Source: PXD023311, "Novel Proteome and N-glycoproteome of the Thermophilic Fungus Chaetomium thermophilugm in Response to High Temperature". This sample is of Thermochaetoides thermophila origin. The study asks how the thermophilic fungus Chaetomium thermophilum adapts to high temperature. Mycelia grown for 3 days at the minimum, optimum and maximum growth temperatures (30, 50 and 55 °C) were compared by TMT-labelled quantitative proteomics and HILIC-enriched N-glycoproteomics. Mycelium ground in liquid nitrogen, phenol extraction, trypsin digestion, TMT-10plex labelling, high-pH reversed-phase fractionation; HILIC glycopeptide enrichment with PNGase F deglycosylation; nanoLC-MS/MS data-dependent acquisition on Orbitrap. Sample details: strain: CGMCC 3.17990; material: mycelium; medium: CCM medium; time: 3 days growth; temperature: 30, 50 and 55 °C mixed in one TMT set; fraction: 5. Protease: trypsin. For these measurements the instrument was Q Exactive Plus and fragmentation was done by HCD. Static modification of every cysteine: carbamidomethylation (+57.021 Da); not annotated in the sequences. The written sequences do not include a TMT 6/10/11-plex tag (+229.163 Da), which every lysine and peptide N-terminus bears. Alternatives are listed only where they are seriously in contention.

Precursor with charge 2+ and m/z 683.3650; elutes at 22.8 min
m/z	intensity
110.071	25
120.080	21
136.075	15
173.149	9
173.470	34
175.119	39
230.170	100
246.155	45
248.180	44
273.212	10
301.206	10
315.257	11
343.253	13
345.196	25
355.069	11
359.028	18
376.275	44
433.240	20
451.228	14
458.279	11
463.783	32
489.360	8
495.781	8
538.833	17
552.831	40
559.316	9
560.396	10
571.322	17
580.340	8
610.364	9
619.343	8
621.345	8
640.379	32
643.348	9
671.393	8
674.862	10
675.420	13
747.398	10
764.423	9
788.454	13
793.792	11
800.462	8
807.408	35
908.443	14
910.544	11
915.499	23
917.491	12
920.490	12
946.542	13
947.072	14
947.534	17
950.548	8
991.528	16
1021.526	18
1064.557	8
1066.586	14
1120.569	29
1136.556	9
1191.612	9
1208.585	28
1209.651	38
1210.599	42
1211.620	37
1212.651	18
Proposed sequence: DLYGELAEAR (prob. 0.99)
Mods: only the fixed ones | Molecular formula: C57[13C]4H97N14[15N]O20 | Share of listed intensity explained: 31% | Bonds covered: 8 of 9 | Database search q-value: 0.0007 | Taxon: Chaetomium thermophilum | Neutral mass: 1364.715 Da | Residues whose order the peaks leave open: G4-E5
Peaks accounted for:
110.071	25	?
120.080	21	?
136.075	15	imm Y
173.149	9	?
173.470	34	?
175.119	39	y1+
230.170	100	whole tag
246.155	45	y2+
248.180	44	?
273.212	10	?
301.206	10	?
315.257	11	?
343.253	13	?
345.196	25	b1+
355.069	11	?
359.028	18	?
376.275	44	?
433.240	20	?
451.228	14	?
458.279	11	b2+
463.783	32	?
489.360	8	?
495.781	8	?
538.833	17	?
552.831	40	?
559.316	9	y5+
560.396	10	?
571.322	17	?
580.340	8	?
610.364	9	?
619.343	8	?
621.345	8	b3+
640.379	32	?
643.348	9	?
671.393	8	?
674.862	10	?
675.420	13	?
747.398	10	?
764.423	9	?
788.454	13	?
793.792	11	?
800.462	8	?
807.408	35	b5+
908.443	14	y8+
910.544	11	?
915.499	23	?
917.491	12	?
920.490	12	b6+
946.542	13	?
947.072	14	?
947.534	17	?
950.548	8	?
991.528	16	b7+
1021.526	18	y9+
1064.557	8	?
1066.586	14	?
1120.569	29	b8+
1136.556	9	?
1191.612	9	b9+
1208.585	28	?
1209.651	38	?
1210.599	42	?
1211.620	37	?
1212.651	18	?